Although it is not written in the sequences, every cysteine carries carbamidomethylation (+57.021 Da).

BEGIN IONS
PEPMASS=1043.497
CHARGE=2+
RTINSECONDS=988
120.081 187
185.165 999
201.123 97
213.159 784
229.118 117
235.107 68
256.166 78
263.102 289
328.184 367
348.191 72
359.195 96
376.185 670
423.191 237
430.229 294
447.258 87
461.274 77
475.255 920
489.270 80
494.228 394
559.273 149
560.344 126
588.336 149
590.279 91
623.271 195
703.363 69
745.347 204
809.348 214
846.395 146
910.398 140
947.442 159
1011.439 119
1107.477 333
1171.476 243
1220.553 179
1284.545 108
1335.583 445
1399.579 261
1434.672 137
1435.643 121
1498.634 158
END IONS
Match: VIFDIVDLCTTWEAM(ox)EK (0.98)
Mods: oxidation on M15; Explained intensity: 93%; Backbone bonds with an ion: 12 of 16; Order not shown by the fragments: V1-I2, F3-D4, M15-K17
Peak identities:
120.08 Imm-F
185.17 a2
201.12 internal-DI-CO
213.16 b2
229.12 internal-DI
235.11 internal-FD-CO
263.10 internal-FD
328.18 internal-DIV
359.20 y3-CH4SO
376.19 internal-IFD
423.19 y3
430.23 y4-CH4SO
447.26 a4
475.26 b4
489.27 internal-IFDI
494.23 y4
559.27 y5-CH4SO
560.34 a5
588.34 b5
623.27 y5
745.35 y6-CH4SO
809.35 y6
846.40 y7-CH4SO
910.40 y7
947.44 y8-CH4SO
1011.44 y8
1107.48 y9-CH4SO
1171.48 y9
1220.55 y10-CH4SO
1284.55 y10
1335.58 y11-CH4SO
1399.58 y11
1498.63 y12

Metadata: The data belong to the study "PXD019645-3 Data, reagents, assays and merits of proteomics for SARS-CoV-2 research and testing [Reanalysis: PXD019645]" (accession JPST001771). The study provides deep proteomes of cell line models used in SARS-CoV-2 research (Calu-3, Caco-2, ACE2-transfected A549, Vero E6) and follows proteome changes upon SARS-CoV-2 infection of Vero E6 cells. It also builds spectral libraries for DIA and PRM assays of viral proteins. Conditions of this sample: material: cells. Protease: trypsin. MS/MS acquired on Orbitrap Fusion Lumos.